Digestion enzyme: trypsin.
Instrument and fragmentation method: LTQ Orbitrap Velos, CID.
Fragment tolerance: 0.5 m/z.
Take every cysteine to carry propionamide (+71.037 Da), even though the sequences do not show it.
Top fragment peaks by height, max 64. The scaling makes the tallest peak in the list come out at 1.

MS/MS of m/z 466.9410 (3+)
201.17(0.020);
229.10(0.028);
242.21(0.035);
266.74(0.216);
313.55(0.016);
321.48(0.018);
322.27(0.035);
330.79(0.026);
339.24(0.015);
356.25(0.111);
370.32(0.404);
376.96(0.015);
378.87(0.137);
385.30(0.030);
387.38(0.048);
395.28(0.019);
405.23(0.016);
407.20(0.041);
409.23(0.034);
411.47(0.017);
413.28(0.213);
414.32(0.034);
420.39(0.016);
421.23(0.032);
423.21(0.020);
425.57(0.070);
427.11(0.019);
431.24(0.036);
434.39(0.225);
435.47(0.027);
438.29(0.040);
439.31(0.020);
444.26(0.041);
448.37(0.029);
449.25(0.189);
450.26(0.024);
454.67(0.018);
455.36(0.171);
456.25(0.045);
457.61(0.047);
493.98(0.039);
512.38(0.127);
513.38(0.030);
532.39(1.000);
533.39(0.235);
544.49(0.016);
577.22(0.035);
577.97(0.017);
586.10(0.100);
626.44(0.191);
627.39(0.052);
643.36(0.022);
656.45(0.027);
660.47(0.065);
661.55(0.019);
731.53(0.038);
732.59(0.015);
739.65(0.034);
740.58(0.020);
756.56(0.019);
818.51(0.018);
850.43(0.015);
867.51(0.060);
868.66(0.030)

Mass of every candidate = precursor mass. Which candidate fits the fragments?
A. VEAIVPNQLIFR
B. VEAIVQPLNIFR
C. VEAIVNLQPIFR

C fits best.

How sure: very strong, 99%
Fragment assignments: 201.17 (a2), 229.10 (b2), 266.74 (y4++), 322.27 (y2), 330.79 (y5++), 370.32 (b7++), 385.30 (a4), 387.38 (y6++), 413.28 (b4), 414.32 (b4 iso1), 434.39 (b8++), 444.26 (y7++), 493.98 (y8++), 512.38 (b5), 513.38 (b5 iso1), 532.39 (y4), 533.39 (y4 iso1), 586.10 (y10++), 626.44 (b6), 627.39 (b6 iso1), 660.47 (y5), 661.55 (y5 iso1), 867.51 (b8), 868.66 (b8 iso1)